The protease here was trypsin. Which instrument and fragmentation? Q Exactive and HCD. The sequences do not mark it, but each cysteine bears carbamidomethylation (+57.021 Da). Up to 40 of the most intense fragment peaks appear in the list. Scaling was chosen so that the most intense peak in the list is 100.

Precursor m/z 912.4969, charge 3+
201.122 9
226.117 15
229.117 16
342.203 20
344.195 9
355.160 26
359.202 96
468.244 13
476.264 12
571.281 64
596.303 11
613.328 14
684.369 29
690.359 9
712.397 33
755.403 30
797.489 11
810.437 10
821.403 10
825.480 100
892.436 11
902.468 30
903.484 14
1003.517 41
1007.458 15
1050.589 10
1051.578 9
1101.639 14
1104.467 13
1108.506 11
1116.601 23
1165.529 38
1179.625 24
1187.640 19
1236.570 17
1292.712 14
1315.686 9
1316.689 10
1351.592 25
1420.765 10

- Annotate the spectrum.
  y3 +PSR at 359.202, y5 +PD at 571.281, y6 +L at 684.369, y7 +A at 755.403, y8 +F at 902.468, y9 +T at 1003.517, y10 +L at 1116.601, y11 +A at 1187.640, y12 +Q at 1315.686, b5 at 613.328, b6 +V at 712.397, b7 +L at 825.480, b9 +PQ at 1050.589, b10 +E at 1179.625, b11 +L at 1292.712, b12 +Q at 1420.765, b14^2 +QA at 810.437, b5-NH3 at 596.303, a7 at 797.489, int(DI-CO) at 201.122, int(PQ) at 226.117, int(DI) at 229.117, int(IEV) at 342.203, int(PQE) at 355.160, int(LPQE) at 468.244, y12 iso1 at 1316.689

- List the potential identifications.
  RVDIEVLPQELQQALTFALPDPSR - very strong